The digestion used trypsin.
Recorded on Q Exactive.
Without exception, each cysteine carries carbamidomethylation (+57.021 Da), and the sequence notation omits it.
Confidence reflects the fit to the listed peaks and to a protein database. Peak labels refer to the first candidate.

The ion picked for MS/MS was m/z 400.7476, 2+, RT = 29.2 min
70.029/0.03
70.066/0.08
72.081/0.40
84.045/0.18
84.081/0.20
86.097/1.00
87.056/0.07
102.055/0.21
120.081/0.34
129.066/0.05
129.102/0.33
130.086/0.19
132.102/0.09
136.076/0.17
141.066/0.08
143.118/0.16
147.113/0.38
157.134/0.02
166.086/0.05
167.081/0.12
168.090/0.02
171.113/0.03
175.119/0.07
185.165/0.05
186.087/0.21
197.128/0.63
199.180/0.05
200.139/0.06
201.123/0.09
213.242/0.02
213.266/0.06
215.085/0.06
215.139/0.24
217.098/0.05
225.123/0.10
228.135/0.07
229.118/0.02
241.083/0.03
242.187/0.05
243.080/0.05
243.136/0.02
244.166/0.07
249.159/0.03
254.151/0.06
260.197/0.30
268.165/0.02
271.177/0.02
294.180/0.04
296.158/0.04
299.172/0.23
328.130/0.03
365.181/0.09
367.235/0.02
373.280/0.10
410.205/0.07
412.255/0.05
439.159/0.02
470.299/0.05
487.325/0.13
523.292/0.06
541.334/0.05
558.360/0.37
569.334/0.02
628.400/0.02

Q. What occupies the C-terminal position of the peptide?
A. K, lysine.

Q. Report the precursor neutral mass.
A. 799.481 Da. Working: subtract the proton mass 1.00728 from the m/z, then multiply by 2.

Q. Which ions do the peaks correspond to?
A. y1 at 147.113 | y2 at 260.197 | y3 at 373.280 | y4 at 487.325 | y4²⁺ at 244.166 | y5 at 558.360 | b2 at 243.136 | y1-H2O at 129.102 | y1-NH3 at 130.086 | y2-H2O at 242.187 | y4-NH3 at 470.299 | y5-NH3 at 541.334 | b2-H2O at 225.123 | b3-H2O at 296.158 | b4-H2O at 410.205 | b5-H2O at 523.292 | a1 at 102.055 | a2 at 215.139 | int AN at 186.087 | int NI-CO at 200.139 | int NI at 228.135 | int LAN at 299.172 | int LANI at 412.255 | immonium E-H2O at 84.045 | immonium K-NH3 at 84.081 | immonium L/I at 86.097 | immonium N at 87.056

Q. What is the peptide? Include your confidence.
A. ELANILK
ID confidence: strong
Other candidates: n/a

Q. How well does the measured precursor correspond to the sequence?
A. Error in ppm: +0.4 (calculated m/z 400.7475).

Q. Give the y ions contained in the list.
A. y1, y2, y3, y4 and y5.

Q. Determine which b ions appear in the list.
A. b2.

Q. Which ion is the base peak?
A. That's immonium L/I at m/z 86.097, in other words the immonium ion of leucine or isoleucine.